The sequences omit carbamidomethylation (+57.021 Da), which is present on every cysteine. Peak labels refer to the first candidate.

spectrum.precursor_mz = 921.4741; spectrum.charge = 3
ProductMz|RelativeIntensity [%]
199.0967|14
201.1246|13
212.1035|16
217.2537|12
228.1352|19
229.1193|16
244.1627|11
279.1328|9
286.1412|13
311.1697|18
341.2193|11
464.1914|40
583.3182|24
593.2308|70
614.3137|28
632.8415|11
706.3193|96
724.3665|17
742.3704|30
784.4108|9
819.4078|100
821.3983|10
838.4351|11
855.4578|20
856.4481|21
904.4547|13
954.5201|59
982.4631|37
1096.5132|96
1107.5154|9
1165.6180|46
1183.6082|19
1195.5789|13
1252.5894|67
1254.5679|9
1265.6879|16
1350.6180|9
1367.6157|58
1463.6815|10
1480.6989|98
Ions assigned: 819.4078 (y6+); 1480.6989 (y12+); 706.3193 (y5+); 1096.5132 (y8+); 593.2308 (y4+); 1252.5894 (y10+); 954.5201 (b9+); 1367.6157 (y11+); 1165.6180 (b11-H2O+); 464.1914 (y3+); 982.4631 (y7+); 742.3704 (b7+); 614.3137 (b6+); 855.4578 (b8+); 1183.6082 (b11+); 228.1352 (int VQ); 724.3665 (b7-H2O+); 229.1193 (int EV); 1265.6879 (b12-NH3+); 201.1246 (int TV); 1195.5789 (y9+); 286.1412 (int IDG); 341.2193 (int VQL); 838.4351 (b8-NH3+); 1463.6815 (y12-NH3+); 1350.6180 (y11-NH3+)
Interpretation: LGQSEVQLVQTVIDGVNYLIECER (prob. 99%)
PTMs: only the fixed ones
Calculated mass: 2761.3956 Da
Share of listed intensity explained: 85%
Protein's organism: Danio rerio
Measured neutral mass: 2761.400 Da

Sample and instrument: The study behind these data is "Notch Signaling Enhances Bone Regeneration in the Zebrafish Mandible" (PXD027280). The sample under study is from Danio rerio. Sample details: material: regenerating mandible tissue. Peptides were generated by digestion with trypsin. Recorded on Q Exactive HF. These are deconvoluted peaks, so an ion of higher charge, the precursor included, can appear at its 1+ m/z.